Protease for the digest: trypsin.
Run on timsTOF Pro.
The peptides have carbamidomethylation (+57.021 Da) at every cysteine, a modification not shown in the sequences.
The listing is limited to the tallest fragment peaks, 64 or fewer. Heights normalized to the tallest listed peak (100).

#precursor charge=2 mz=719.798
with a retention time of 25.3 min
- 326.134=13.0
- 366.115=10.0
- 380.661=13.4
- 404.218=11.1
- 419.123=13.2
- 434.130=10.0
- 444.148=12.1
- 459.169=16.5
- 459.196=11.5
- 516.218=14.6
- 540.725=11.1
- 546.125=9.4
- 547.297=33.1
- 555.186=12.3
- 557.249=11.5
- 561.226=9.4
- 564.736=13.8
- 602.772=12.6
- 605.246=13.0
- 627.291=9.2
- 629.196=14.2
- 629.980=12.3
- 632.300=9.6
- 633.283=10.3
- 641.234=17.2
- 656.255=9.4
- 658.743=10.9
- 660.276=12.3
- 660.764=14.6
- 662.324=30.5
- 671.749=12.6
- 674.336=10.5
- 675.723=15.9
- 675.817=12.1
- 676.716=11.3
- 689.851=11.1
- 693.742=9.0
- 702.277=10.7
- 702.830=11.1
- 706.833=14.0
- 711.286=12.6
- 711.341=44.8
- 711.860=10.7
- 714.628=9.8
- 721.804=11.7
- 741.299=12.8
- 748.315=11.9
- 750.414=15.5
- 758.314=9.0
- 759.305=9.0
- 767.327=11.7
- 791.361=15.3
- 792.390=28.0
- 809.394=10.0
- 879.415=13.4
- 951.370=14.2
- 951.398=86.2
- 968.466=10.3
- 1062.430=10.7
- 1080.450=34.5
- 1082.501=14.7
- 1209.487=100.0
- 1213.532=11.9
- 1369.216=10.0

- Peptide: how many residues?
  The peptide is 11 residues long.

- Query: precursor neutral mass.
  The value is 1437.581 Da, the product of (m/z − 1.00728) and 2.

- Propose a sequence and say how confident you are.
  TQEECEDLCVR
How sure: firm

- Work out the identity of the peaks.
  EEC internal: 419.123
y8++: 540.725
y4: 547.297
y9++: 605.246
y10-H2O++: 660.276
y10-NH3++: 660.764
y5: 662.324
precursor-NH3++: 711.286
y6: 791.361
y7: 951.398
y8-H2O: 1062.430
y8: 1080.450
y9: 1209.487